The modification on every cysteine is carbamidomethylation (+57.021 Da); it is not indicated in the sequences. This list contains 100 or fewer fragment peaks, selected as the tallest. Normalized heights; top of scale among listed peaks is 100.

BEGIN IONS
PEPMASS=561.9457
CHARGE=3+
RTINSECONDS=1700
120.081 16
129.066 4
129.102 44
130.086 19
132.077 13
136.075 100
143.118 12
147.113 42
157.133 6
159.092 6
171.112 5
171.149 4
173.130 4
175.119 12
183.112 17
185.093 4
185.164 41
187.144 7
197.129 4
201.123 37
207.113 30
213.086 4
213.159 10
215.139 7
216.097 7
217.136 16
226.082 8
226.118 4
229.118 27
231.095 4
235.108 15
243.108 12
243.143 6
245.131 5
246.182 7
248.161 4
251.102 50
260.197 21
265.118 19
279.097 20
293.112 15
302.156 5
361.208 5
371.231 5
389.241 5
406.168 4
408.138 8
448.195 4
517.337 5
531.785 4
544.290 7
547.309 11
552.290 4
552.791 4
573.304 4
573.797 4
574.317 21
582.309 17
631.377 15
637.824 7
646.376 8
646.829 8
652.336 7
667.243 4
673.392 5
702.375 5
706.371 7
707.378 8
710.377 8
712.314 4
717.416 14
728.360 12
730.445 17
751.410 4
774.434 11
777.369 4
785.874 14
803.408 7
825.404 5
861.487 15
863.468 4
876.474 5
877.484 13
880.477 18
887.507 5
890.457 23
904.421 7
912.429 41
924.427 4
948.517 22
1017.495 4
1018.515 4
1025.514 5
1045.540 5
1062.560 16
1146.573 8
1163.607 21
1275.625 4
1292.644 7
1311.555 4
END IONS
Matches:
1) IDYETNSMVNKEIK (very strong, 99%)
Order not fixed by the main ion series: none
Identified fragments: 129.102 y1-H2O, 130.086 y1-NH3, 136.075 immonium Y, 147.113 y1, 201.123 a2, 229.118 b2, 260.197 y2, 371.231 y3-H2O, 389.241 y3, 408.138 internal DYE, 517.337 y4, 531.785 y9++, 573.304 y10-H2O++, 573.797 y10-NH3++, 582.309 y10++, 631.377 y5, 637.824 y11-H2O++, 646.829 y11++, 728.360 y12++, 730.445 y6, 785.874 y13++, 861.487 y7, 948.517 y8, 1045.540 y9-NH3, 1062.560 y9, 1146.573 y10-NH3, 1163.607 y10, 1275.625 y11-NH3, 1292.644 y11

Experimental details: Protease: trypsin. Fragmentation: HCD; instrument: Q Exactive HF.